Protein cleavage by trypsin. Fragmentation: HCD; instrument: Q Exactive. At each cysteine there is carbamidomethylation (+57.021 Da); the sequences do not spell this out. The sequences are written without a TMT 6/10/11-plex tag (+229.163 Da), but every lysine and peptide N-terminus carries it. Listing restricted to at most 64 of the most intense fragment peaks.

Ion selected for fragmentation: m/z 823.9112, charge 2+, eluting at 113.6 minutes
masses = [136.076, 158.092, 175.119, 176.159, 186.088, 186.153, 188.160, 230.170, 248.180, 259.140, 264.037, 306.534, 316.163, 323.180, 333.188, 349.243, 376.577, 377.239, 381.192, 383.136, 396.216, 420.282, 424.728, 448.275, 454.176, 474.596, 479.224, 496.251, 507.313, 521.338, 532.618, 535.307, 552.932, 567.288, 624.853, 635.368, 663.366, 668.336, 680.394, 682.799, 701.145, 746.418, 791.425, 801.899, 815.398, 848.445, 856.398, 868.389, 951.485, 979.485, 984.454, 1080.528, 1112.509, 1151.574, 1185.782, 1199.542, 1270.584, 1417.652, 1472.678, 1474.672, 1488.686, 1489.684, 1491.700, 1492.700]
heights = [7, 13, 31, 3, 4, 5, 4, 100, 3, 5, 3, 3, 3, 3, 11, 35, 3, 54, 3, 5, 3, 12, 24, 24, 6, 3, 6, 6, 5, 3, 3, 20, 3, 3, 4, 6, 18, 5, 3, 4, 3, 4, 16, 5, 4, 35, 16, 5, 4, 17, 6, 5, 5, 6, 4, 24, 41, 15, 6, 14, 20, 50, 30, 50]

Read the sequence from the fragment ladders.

The neutral mass of the precursor (m/z 823.9112, 2+) is 1645.808 Da.

y-ion ladder, read starting at the C-terminus, from H2O plus a proton (19.018):
y1 175.119: +156.101 = R
y3 333.188: +158.069 = a gap that fits A + S, or G + T (order open)
y4 496.251: +163.063 = Y
y5 567.288: +71.037 = A
y6 668.336: +101.048 = T
y8 856.398: +188.062 = a gap that fits G + M, or S + T (order open)
y9 984.454: +128.056 = Q
y10 1112.509: +128.055 = Q
y11 1199.542: +87.033 = S
y12 1270.584: +71.042 = A
Taking the last y ion from MH+ leaves 376.23 = F with the terminal +229.16

Stepping through the b ions from the N-terminus, beginning from a proton (1.007):
b1 377.239: +376.232 = F with the terminal +229.16
b2 448.275: +71.036 = A
b3 535.307: +87.032 = S
b4 663.366: +128.059 = Q
b5 791.425: +128.059 = Q
b6 848.445: +57.020 = G
b7 979.485: +131.040 = M
b8 1080.528: +101.043 = T
b9 1151.574: +71.046 = A

From these steps alone: FASQQGMTAY{158.069}R.

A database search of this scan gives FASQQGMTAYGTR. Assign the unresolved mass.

158.069 Da is GT, whose residues add up to 158.069.
Calculated mass 1645.809 Da; observed 1645.808 Da.

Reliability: very high, 99%
Assignments:
ion	m/z
immonium Y	136.076
y1-NH3	158.092
y1	175.119
int(QG)	186.088
intact tag	230.170
y2-NH3	259.140
y3-NH3	316.163
y3	333.188
a1	349.243
b1	377.239
a2	420.282
b2	448.275
y4-NH3	479.224
y4	496.251
a3	507.313
b3	535.307
y5	567.288
a4	635.368
b4	663.366
y6	668.336
b5	791.425
precursor-NH3(2+)	815.398
b6	848.445
y8	856.398
a7	951.485
b7	979.485
y9	984.454
b8	1080.528
y10	1112.509
b9	1151.574
y11	1199.542
y12	1270.584